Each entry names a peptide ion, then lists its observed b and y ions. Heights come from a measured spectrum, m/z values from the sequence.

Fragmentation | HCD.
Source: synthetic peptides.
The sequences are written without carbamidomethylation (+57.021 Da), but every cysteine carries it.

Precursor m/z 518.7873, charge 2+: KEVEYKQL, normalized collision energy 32
132.102 : 11.1 y1,
258.145 : 20.4 b2,
260.160 : 31.5 y2,
357.213 : 20.4 b3,
388.255 : 27.8 y3,
389.211 : 7.4 b6^2,
453.240 : 33.3 b7^2,
486.256 : 24.1 b4,
551.319 : 25.9 y4,
649.319 : 64.8 b5,
680.361 : 20.4 y5,
777.414 : 100.0 b6,
779.430 : 35.2 y6,
905.473 : 5.6 b7,
908.472 : 20.4 y7

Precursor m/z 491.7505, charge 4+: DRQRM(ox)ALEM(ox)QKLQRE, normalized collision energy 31
273.156 : 8.7 y4^2,
278.651 : 4.3 b4^2,
304.162 : 4.3 y2,
337.203 : 8.7 y5^2,
432.220 : 43.5 y3,
444.229 : 13.0 b7^2,
474.750 : 8.7 y7^2,
508.751 : 34.8 b8^2,
511.594 : 8.7 b12^3,
539.271 : 8.7 y8^2,
545.304 : 100.0 y4,
582.268 : 21.7 b9^2,
595.814 : 4.3 y9^2,
631.332 : 8.7 y10^2,
646.298 : 17.4 b10^2,
673.399 : 17.4 y5

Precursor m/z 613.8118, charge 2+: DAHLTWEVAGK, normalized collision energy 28
147.113 : 9.0 y1,
187.071 : 1.0 b2,
204.134 : 28.0 y2,
275.171 : 27.0 y3,
324.130 : 74.0 b3,
374.240 : 16.0 y4,
427.196 : 2.0 b7^2,
437.214 : 29.0 b4,
476.730 : 2.0 b8^2,
503.282 : 7.0 y5,
520.780 : 100.0 y9^2,
538.262 : 15.0 b5,
556.298 : 20.0 y10^2,
689.362 : 17.0 y6,
724.341 : 5.0 b6,
790.409 : 59.0 y7,
853.384 : 17.0 b7,
903.493 : 49.0 y8,
952.452 : 12.0 b8,
1023.489 : 9.0 b9,
1040.552 : 3.0 y9,
1080.511 : 4.0 b10

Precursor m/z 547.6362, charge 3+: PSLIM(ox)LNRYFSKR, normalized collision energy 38
175.119 : 100.0 y1,
185.092 : 41.5 b2,
298.176 : 13.2 b3,
303.214 : 3.8 y2,
390.246 : 3.8 y3,
428.743 : 1.9 y6^2,
485.764 : 5.7 y7^2,
537.314 : 5.7 y4,
542.307 : 17.0 y8^2,
615.824 : 13.2 y9^2,
672.366 : 17.0 y10^2,
700.378 : 11.3 y5,
728.908 : 15.1 y11^2,
772.424 : 43.4 y12^2

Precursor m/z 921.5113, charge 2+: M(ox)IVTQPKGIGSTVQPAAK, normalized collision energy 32
147.113 : 6.0 y1,
218.150 : 20.0 y2,
261.127 : 39.0 b2,
360.195 : 48.0 b3,
386.240 : 100.0 y4,
461.243 : 6.0 b4,
514.298 : 6.0 y5,
589.301 : 13.0 b5,
627.364 : 18.0 y13^2,
741.917 : 16.0 y15^2,
791.452 : 20.0 y16^2,
858.468 : 25.0 y9,
971.552 : 6.0 y10,
1028.573 : 20.0 y11,
1156.668 : 5.0 y12,
1253.721 : 97.0 y13,
1328.724 : 6.0 b13,
1456.783 : 15.0 b14,
1482.828 : 14.0 y15

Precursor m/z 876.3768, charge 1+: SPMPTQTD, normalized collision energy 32
134.045 : 8.0 y1,
185.092 : 14.0 b2,
235.092 : 3.0 y2,
316.133 : 9.0 b3,
363.151 : 16.0 y3,
413.185 : 5.0 b4,
464.199 : 7.0 y4,
514.233 : 6.0 b5,
561.251 : 100.0 y5,
642.292 : 7.0 b6,
692.292 : 11.0 y6,
743.339 : 3.0 b7,
789.345 : 6.0 y7

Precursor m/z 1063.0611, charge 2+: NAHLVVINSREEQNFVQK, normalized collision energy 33
147.113 : 5.0 y1,
275.171 : 17.0 y2,
323.146 : 100.0 b3,
374.240 : 10.0 y3,
436.230 : 68.0 b4,
521.308 : 6.0 y4,
535.299 : 53.0 b5,
617.339 : 3.0 b11^2,
634.367 : 27.0 b6,
635.351 : 8.0 y5,
681.860 : 3.0 b12^2,
745.889 : 7.0 b13^2,
746.381 : 3.0 y12^2,
747.451 : 8.0 b7,
763.410 : 3.0 y6,
802.911 : 32.0 b14^2,
876.445 : 27.0 b15^2,
901.992 : 4.0 y15^2,
925.979 : 17.0 b16^2,
970.521 : 26.0 y16^2,
990.008 : 8.0 b17^2,
1021.495 : 3.0 y8,
1177.596 : 5.0 y9,
1233.670 : 6.0 b11,
1264.628 : 9.0 y10,
1362.712 : 8.0 b12,
1378.671 : 20.0 y11,
1490.771 : 5.0 b13,
1491.755 : 30.0 y12,
1590.823 : 40.0 y13,
1604.814 : 6.0 b14,
1689.892 : 37.0 y14,
1751.882 : 4.0 b15,
1802.976 : 13.0 y15,
1850.951 : 9.0 b16